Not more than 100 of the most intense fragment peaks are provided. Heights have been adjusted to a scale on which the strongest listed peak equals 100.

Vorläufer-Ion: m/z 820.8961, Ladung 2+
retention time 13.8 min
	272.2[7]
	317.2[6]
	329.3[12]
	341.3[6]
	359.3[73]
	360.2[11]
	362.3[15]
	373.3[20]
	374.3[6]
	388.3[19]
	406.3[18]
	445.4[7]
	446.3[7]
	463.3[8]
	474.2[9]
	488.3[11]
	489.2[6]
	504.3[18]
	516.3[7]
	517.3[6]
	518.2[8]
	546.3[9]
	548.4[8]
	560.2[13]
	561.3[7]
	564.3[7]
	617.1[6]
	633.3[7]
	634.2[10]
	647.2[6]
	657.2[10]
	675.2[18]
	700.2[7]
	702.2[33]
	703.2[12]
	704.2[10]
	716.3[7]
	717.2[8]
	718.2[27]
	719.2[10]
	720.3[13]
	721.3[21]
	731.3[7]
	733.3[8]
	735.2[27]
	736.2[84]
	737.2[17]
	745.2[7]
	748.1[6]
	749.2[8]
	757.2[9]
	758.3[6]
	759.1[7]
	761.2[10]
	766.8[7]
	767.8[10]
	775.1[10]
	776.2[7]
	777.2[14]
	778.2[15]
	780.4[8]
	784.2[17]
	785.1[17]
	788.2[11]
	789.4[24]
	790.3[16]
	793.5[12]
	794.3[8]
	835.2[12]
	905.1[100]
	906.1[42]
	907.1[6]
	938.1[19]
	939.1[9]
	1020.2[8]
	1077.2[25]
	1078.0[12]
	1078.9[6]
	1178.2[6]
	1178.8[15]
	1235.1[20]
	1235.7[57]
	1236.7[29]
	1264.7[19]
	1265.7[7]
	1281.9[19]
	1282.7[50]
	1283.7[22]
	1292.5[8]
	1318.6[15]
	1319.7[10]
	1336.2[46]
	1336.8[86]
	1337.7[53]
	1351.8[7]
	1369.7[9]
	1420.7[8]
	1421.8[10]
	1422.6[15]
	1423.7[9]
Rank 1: (+304.21)-TGTGDVATC(+57.02)DSPR (firm, 99%)
Molecular formula: C58[13C]7H109N20[15N]O26S | Monoisotopic mass: 1639.7779 Da | Mass error: -0.1 ppm | Matched intensity: 37% | Backbone bonds with an ion: 11 of 12 | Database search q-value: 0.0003 | Protein: Rho guanine nucleotide exchange factor 12 (Arhgef12, Q5BMA6) | Precursor neutral mass: 1639.778 Da | Stretches of unproven order: P12-R13
Peak identities:
* 272.2 = y2
* 359.3 = y3
* 360.2 = y3 isotope
* 406.3 = b1
* 463.3 = b2
* 474.2 = y4
* 546.3 = b3-H2O
* 564.3 = b3
* 617.1 = y5-NH3
* 634.2 = y5
* 717.2 = y6-H2O
* 718.2 = b5-H2O or y6-NH3
* 735.2 = y6
* 736.2 = b5
* 737.2 = b5 isotope
* 788.2 = y7-H2O
* 835.2 = b6
* 905.1 = y8
* 906.1 = y8 isotope
* 1020.2 = y9
* 1077.2 = y10
* 1078.0 = y10 isotope
* 1235.7 = y12
* 1236.7 = y12 isotope

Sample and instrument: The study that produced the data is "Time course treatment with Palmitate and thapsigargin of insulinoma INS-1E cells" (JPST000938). The sample is from Rattus rattus. Digested with trypsin. Instrument: LTQ Orbitrap Velos (fragmentation by CID). Expect fragment mass errors of up to 0.5 m/z.